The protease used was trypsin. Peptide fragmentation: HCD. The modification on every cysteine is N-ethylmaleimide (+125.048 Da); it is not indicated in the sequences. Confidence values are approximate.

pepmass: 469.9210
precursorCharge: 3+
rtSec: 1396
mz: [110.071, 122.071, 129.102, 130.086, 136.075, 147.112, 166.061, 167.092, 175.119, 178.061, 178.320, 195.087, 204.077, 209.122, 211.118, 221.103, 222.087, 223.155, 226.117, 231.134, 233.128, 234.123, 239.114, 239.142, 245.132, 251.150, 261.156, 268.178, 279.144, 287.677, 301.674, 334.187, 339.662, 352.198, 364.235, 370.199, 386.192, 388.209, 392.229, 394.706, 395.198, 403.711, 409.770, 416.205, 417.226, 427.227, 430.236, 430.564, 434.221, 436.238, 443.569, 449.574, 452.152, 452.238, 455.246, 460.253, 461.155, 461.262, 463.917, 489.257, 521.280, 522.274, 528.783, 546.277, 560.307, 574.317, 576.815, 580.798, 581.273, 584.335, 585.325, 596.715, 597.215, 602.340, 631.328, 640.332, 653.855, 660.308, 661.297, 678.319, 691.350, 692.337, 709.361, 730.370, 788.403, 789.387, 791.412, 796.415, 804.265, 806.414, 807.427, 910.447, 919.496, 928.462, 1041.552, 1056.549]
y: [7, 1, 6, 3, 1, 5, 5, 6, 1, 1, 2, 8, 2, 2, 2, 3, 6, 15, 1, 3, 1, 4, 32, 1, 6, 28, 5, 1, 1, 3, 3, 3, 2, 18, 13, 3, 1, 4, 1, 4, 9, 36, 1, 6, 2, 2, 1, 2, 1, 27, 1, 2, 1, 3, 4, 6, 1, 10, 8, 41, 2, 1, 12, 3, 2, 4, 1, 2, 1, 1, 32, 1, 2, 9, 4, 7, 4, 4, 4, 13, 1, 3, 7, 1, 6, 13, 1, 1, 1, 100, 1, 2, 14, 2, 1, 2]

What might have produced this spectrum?
THLHIPYRENK (confidence 0.99)

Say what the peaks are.
147.112 [y1] | 261.156 [y2] | 709.361 [y5] | 806.414 [y6] | 403.711 [y6²⁺] | 919.496 [y7] | 460.253 [y7²⁺] | 1056.549 [y8] | 528.783 [y8²⁺] | 585.325 [y9²⁺] | 653.855 [y10²⁺] | 436.238 [y10³⁺] | 239.114 [b2] | 352.198 [b3] | 489.257 [b4] | 245.132 [b4²⁺] | 602.340 [b5] | 301.674 [b5²⁺] | 631.328 [b10²⁺] | 129.102 [y1-H2O] | 130.086 [y1-NH3] | 691.350 [y5-H2O] | 692.337 [y5-NH3] | 788.403 [y6-H2O] | 789.387 [y6-NH3] | 394.706 [y6-H2O²⁺] | 395.198 [y6-NH3²⁺] | 576.815 [y9-NH3²⁺] | 221.103 [b2-H2O] | 334.187 [b3-H2O] | 584.335 [b5-H2O] | 211.118 [a2] | 461.262 [a4] | 463.917 [p-H2O³⁺] | 223.155 [HL-CO internal] | 251.150 [HL internal] | 364.235 [LHI internal] | 388.209 [HLH internal] | 417.226 [PYR internal] | 660.308 [PYREN internal] | 110.071 [imm(H)] | 136.075 [imm(Y)]